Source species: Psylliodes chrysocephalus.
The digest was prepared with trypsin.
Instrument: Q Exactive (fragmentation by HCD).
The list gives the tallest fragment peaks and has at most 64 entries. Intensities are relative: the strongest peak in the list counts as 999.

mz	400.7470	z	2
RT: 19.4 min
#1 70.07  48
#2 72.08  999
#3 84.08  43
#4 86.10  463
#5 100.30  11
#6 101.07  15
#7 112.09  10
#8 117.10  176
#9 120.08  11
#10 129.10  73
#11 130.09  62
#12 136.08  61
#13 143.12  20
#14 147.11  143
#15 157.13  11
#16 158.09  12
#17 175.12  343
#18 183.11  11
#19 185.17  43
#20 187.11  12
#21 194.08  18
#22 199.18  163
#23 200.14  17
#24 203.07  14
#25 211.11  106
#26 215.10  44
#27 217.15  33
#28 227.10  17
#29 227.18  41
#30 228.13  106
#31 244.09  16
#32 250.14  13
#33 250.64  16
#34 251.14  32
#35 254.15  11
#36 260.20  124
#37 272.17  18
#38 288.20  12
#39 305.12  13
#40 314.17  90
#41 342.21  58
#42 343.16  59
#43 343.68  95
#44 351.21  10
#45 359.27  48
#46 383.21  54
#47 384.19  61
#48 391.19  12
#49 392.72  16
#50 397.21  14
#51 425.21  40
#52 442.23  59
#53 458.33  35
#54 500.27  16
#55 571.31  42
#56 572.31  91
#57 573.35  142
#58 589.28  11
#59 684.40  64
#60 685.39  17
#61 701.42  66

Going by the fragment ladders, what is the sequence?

The 2+ precursor at m/z 400.7470 corresponds to a neutral mass of 799.479 Da.

Take water plus a proton (19.018) as the start and read the y series from the C-terminus:
y1 147.11: +128.09 = K
y2 260.20: +113.09 = L/I
y3 359.27: +99.07 = V
y4 458.33: +99.06 = V
y5 573.35: +115.02 = D
y6 701.42: +128.07 = Q
Going from the last y ion to the whole peptide (MH+): 99.07 = V

b series, read from the N-terminus, beginning at a proton (1.007):
b2 228.13: +227.12 = a gap that may be A + R, or L/I + N, or Q + V (this step gives no order)
b3 343.16: +115.03 = D
b4 442.23: +99.07 = V
Gap between the last b ion and the whole peptide (MH+, less water): 340.25 = an unassigned stretch

The peptide VQDVVIK is the match, with a theoretical mass of 799.480 Da. These steps cannot tell L from I.

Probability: 99%
Identified fragments: 72.08 is V immonium, 84.08 is K-NH3 immonium, 86.10 is L/I immonium, 101.07 is Q immonium, 129.10 is y1-H2O, 130.09 is y1-NH3, 147.11 is y1, 187.11 is internal DV-CO, 200.14 is a2, 211.11 is b2-NH3, 215.10 is internal DV, 228.13 is b2, 244.09 is internal QD, 260.20 is y2, 342.21 is y6-H2O^2, 343.16 is b3, 351.21 is y6^2, 359.27 is y3, 425.21 is b4-NH3, 442.23 is b4, 458.33 is y4, 573.35 is y5, 684.40 is y6-NH3, 701.42 is y6